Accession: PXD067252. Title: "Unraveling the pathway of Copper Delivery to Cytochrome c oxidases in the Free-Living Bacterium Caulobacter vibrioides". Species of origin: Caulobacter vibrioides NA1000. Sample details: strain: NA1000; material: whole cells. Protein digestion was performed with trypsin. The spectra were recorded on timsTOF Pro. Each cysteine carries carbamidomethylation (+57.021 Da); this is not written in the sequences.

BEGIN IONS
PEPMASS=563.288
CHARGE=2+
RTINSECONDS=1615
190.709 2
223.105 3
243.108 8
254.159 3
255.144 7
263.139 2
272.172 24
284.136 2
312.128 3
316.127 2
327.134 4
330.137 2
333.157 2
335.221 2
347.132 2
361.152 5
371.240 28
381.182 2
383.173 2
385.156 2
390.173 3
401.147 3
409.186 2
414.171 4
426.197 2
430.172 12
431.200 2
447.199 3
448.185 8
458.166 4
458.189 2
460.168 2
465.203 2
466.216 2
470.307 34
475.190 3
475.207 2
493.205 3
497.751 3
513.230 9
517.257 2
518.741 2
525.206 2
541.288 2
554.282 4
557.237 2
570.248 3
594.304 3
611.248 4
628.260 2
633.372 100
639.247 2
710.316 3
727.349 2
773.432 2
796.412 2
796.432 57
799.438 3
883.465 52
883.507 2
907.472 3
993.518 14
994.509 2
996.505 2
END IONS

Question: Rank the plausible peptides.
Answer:
* GGQSYYVVPR (very high, 99%)

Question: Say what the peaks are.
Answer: 272.172 (y2), 371.240 (y3), 470.307 (y4), 633.372 (y5), 796.432 (y6), 883.465 (y7), 243.108 (b3), 330.137 (b4), 493.205 (b5), 254.159 (y2-H2O), 255.144 (y2-NH3), 993.518 (y8-H2O), 994.509 (y8-NH3), 497.751 (y8-NH3++), 312.128 (b4-H2O), 475.190 (b5-H2O), 639.247 (b6-NH3), 554.282 (parent-H2O++), 263.139 (internal-YV), 327.134 (internal-YY), 513.230 (internal-SYYV)

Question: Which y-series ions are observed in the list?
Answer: y2, y3, y4, y5, y6 and y7.

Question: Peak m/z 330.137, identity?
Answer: m/z 330.137 = b4; the first 4 residues (GGQS), charge 1+.

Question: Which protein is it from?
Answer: Transcription-repair-coupling factor (mfd, A0A0H3C9F5), residues 815 to 824.